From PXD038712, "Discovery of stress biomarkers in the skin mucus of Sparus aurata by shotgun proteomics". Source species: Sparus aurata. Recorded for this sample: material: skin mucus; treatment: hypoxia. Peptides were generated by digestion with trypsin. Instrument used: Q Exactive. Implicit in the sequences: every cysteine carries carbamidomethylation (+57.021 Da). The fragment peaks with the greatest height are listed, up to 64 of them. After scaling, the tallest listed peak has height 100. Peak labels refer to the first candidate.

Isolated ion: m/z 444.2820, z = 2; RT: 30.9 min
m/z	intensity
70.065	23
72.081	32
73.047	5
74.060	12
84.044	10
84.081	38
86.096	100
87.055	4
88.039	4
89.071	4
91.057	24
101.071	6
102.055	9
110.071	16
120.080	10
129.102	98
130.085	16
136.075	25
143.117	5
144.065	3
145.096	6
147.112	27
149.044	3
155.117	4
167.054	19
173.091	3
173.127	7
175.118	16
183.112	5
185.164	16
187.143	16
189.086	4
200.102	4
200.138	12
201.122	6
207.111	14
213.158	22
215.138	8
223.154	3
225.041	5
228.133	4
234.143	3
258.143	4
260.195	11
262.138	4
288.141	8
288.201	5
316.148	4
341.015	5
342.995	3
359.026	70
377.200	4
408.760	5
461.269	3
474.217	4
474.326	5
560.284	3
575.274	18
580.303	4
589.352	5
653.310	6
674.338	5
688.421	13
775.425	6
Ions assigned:
m/z 86.096: imm. L/I
m/z 129.102: y1-H2O
m/z 84.081: imm. K-NH3
m/z 72.081: imm. V
m/z 147.112: y1
m/z 130.085: y1-NH3
m/z 688.421: y6
m/z 74.060: imm. T
m/z 200.138: b2
m/z 260.195: y2
m/z 408.760: y7 2+
m/z 183.112: b2-NH3
m/z 589.352: y5
m/z 474.326: y4
m/z 316.148: internal VDT
m/z 88.039: imm. D
m/z 258.143: b5 2+
Shortlist:
#1 AKVDTLLK, probability 99%
Chemical formula: C40H74N10O12 | Theoretical neutral mass: 886.5488 Da | Share of listed intensity explained: 46% | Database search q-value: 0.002 | Protein match: Desmoplakin b (LOC115591463, A0A671W225) | Organism: Sparus aurata | Precursor neutral mass: 886.549 Da | Stretches of unproven order: none